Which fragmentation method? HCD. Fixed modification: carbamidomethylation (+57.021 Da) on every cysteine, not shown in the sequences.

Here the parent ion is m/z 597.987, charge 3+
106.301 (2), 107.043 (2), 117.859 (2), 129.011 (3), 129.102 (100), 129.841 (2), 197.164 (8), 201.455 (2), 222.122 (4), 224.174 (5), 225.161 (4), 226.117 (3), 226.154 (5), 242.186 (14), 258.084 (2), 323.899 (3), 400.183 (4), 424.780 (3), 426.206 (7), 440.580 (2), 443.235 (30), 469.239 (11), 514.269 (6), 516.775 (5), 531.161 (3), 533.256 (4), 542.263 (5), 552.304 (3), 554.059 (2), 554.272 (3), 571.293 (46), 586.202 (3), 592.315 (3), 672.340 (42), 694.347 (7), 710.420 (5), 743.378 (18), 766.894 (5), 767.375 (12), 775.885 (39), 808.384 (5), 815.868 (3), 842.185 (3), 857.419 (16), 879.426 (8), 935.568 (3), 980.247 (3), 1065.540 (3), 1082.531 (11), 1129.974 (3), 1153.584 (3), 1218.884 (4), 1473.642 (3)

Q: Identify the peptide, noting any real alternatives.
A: KLPKNEPQNATGAPGRN (near certain, 99%)

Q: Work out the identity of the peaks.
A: 571.293 (y6); 672.340 (y7); 775.885 (y15++); 443.235 (y4); 743.378 (y8); 857.419 (y9); 242.186 (b2); 767.375 (y15-NH3++); 469.239 (int. PKNE); 1082.531 (y11); 426.206 (y4-NH3); 694.347 (int. PKNEPQ); 514.269 (y5); 710.420 (b6); 226.154 (int. PK); 224.174 (b2-H2O); 516.775 (b9-NH3++); 222.122 (y4++); 225.161 (b2-NH3); 533.256 (y11-NH3++); 592.315 (prec-NH3+++); 554.272 (y6-NH3); 226.117 (int. PQ)